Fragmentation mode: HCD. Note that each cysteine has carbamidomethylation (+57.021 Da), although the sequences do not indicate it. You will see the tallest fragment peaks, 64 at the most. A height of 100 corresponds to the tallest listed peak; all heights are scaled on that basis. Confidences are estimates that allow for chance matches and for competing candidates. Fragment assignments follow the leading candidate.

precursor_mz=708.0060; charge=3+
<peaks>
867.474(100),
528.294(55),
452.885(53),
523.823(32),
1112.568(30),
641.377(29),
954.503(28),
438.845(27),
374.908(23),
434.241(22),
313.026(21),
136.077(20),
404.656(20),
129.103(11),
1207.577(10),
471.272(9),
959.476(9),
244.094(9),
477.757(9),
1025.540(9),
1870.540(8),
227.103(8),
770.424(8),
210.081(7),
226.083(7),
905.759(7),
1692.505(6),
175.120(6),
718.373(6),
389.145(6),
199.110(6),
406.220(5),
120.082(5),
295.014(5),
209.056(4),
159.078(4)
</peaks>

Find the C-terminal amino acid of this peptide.
R (arginine).

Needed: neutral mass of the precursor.
Multiplying (m/z − 1.00728) by 3 gives a neutral mass of 2120.996 Da.

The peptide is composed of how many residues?
Residues: 21.

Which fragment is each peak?
136.08 [Imm-Y]; 159.08 [internal SA]; 175.12 [y1]; 199.11 [internal PE-CO]; 226.08 [b2-H2O]; 227.10 [internal PE]; 244.09 [b2]; 389.15 [b3-H2O]; 434.24 [y8^2]; 471.27 [y4]; 477.76 [y9^2]; 528.29 [y5]; 641.38 [y6]; 770.42 [y7]; 867.47 [y8]; 954.50 [y9]; 1025.54 [y10]; 1112.57 [y11]

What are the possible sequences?
ENYAGSSGLMSASPELGPAQR
Chance of being right: 99%
Alternatives: n/a

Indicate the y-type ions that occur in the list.
y1, y4, y5, y6, y7, y8, y9, y10 and y11.

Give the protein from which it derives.
4'-phosphopantetheine phosphatase (PANK4, Q9NVE7), residues 381 to 401.

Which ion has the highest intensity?
The identity of the m/z 867.474 peak is y8: the last 8 residues (PELGPAQR), charge 1+.